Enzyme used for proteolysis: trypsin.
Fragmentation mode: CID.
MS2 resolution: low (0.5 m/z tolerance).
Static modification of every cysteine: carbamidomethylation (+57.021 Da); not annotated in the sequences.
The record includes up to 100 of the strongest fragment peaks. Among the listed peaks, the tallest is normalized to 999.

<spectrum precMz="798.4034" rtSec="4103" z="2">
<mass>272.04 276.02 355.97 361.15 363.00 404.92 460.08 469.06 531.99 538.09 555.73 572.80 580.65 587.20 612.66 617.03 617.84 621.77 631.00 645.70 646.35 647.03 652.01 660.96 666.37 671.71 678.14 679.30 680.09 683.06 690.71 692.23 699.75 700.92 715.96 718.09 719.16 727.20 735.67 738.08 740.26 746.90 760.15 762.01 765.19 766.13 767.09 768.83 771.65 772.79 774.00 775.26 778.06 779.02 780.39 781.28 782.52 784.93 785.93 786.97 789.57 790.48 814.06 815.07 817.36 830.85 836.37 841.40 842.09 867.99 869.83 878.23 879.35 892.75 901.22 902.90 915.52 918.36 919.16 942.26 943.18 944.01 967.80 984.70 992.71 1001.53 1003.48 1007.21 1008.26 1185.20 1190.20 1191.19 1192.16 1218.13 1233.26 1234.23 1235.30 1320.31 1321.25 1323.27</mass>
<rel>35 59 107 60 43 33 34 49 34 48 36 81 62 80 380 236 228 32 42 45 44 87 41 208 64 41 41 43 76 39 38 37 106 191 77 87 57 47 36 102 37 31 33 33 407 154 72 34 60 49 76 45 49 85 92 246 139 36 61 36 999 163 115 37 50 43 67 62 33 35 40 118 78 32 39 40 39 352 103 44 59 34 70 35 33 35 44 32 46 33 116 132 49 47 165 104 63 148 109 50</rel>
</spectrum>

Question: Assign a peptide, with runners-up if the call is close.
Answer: {"QFSPEEISSMVLTK": "almost certain, 98%"}

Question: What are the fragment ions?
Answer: 361.15 is y3 +LTK, 678.14 is y6 +SMV, 765.19 is y7 +S, 878.23 is y8 +I, 1233.26 is y11 +PEE, 617.03 is y11++, 1320.31 is y12 +S, 276.02 is b2 +QF, 363.00 is b3 +S, 718.09 is b6 +PEE, 918.36 is b8 +IS, 700.92 is b6-NH3, 814.06 is b7-NH3, 901.22 is b8-NH3, 660.96 is y12++ or y6-NH3, 789.57 is prec-H2O++, 766.13 is y7 13C, 815.07 is b7-NH3 13C, 879.35 is y8 13C, 919.16 is b8 13C, 1234.23 is y11 13C, 1321.25 is y12 13C

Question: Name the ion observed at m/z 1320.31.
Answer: The peak at m/z 1320.31 belongs to y12, i.e. the last 12 residues (SPEEISSMVLTK), charge 1+.

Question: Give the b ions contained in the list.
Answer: b2, b3, b6 and b8.

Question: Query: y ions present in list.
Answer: y3, y6, y7, y8, y11 and y12.